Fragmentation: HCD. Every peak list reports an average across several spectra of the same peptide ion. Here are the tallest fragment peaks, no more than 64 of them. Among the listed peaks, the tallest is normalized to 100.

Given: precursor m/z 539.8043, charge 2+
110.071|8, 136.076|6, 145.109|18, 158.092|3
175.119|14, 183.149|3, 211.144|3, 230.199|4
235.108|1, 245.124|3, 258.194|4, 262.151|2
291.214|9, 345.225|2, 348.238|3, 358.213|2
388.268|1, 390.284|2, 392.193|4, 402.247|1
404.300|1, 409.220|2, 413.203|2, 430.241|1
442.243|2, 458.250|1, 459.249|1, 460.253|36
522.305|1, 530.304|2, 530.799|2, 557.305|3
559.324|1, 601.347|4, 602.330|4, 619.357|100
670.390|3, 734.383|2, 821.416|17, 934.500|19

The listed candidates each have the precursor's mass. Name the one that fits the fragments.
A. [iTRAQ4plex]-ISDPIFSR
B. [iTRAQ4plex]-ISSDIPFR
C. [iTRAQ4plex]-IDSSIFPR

Option: A; peptide: [iTRAQ4plex]-ISDPIFSR.

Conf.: 0.99
Fragment ions:
ion	m/z
cleaved tag	145.109
y1-NH3	158.092
y1	175.119
int. PI-CO	183.149
int. PI	211.144
a1	230.199
int. FS	235.108
y2-NH3	245.124
b1	258.194
y2	262.151
b2	345.225
int. PIF	358.213
y3-NH3	392.193
y3	409.220
int. SDPI	413.203
b3-H2O	442.243
b3	460.253
y4	522.305
p-H2O 2+	530.799
b4	557.305
y5-H2O	601.347
y5-NH3	602.330
y5	619.357
b5	670.390
y6	734.383
y7	821.416